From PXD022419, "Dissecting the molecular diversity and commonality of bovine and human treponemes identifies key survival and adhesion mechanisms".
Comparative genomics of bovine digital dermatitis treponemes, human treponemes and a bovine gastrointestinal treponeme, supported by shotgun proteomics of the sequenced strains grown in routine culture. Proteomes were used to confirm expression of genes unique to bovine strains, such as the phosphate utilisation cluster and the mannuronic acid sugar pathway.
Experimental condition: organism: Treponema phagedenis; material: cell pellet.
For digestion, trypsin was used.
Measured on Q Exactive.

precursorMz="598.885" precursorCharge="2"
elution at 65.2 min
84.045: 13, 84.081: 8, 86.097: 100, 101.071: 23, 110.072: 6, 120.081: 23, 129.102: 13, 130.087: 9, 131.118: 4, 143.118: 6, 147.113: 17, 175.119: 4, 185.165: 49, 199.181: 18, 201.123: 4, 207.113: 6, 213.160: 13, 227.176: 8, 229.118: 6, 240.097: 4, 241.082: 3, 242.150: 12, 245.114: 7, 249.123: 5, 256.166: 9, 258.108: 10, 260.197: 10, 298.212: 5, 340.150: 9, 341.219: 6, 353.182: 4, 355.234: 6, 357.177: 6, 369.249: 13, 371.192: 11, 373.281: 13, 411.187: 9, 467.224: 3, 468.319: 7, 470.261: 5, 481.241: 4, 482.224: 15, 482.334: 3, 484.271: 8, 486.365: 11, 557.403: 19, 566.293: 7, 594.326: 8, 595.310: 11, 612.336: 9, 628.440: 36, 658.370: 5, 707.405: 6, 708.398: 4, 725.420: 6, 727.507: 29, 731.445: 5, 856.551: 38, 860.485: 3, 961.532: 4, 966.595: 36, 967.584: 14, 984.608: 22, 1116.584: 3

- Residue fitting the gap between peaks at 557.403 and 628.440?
  Gap of 71.037 observed, consistent with residue mass 71.037 for alanine (A).

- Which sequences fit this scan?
  1. VLQEVAALLIK | 99%

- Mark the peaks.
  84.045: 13 E-H2O immonium, 84.081: 8 K-NH3 immonium, 86.097: 100 L/I immonium, 101.071: 23 Q immonium, 110.072: 6 ?, 120.081: 23 ?, 129.102: 13 y1-H2O, 130.087: 9 y1-NH3, 131.118: 4 ?, 143.118: 6 ?, 147.113: 17 y1, 175.119: 4 ?, 185.165: 49 a2, 199.181: 18 int(LL-CO), 201.123: 4 int(EV-CO), 207.113: 6 ?, 213.160: 13 b2, 227.176: 8 int(LL), 229.118: 6 int(EV), 240.097: 4 int(QE-H2O), 241.082: 3 ?, 242.150: 12 int(LQ), 245.114: 7 ?, 249.123: 5 ?, 256.166: 9 int(AAL), 258.108: 10 int(QE), 260.197: 10 y2, 298.212: 5 int(ALL), 340.150: 9 ?, 341.219: 6 b3, 353.182: 4 int(LQE-H2O), 355.234: 6 int(VAAL), 357.177: 6 int(QEV), 369.249: 13 int(AALL), 371.192: 11 int(LQE), 373.281: 13 y3, 411.187: 9 ?, 467.224: 3 ?, 468.319: 7 ?, 470.261: 5 b4, 481.241: 4 ?, 482.224: 15 ?, 482.334: 3 ?, 484.271: 8 ?, 486.365: 11 y4, 557.403: 19 y5, 566.293: 7 ?, 594.326: 8 ?, 595.310: 11 ?, 612.336: 9 ?, 628.440: 36 y6, 658.370: 5 ?, 707.405: 6 ?, 708.398: 4 ?, 725.420: 6 ?, 727.507: 29 y7, 731.445: 5 ?, 856.551: 38 y8, 860.485: 3 ?, 961.532: 4 ?, 966.595: 36 y9-H2O, 967.584: 14 y9-NH3, 984.608: 22 y9, 1116.584: 3 ?

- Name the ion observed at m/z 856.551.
  That peak, m/z 856.551, is y8: the last 8 residues (EVAALLIK), charge 1+.

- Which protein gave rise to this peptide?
  YicC family protein (FUT82_03160, A0A0B7GYT1, Treponema phagedenis), residues 202 to 212.

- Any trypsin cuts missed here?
  Zero.